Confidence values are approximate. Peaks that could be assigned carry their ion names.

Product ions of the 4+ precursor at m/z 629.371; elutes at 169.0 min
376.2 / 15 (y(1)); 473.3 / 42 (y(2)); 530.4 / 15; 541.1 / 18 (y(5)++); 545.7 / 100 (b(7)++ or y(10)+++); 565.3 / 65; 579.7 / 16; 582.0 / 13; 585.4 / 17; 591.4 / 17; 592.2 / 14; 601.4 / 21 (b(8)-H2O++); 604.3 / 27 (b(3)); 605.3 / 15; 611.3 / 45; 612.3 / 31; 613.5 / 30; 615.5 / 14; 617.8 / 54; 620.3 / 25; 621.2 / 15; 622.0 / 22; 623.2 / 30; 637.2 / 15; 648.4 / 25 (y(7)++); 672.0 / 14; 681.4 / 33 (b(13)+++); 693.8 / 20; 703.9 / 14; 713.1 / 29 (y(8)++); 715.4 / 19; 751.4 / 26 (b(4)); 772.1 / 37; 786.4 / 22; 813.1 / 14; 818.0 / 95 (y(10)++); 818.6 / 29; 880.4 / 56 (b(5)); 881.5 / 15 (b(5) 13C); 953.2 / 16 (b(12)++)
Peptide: [TMT6plex]-IFNFEPLESQIK[TMT6plex]HPK[TMT6plex] [99%]
PTMs: a TMT 6/10/11-plex tag on the N-terminus, a TMT 6/10/11-plex tag on K12 and a TMT 6/10/11-plex tag on K15; Theoretical neutral mass: 2513.4615 Da; Bonds covered: 9 of 14; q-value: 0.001; Precursor neutral mass: 2513.455 Da

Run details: The sample originates from Rattus norvegicus. Peptides were generated by digestion with trypsin. Spectra were acquired by CID fragmentation; the instrument was Orbitrap Fusion Lumos. Expect fragment mass errors of up to 0.5 m/z.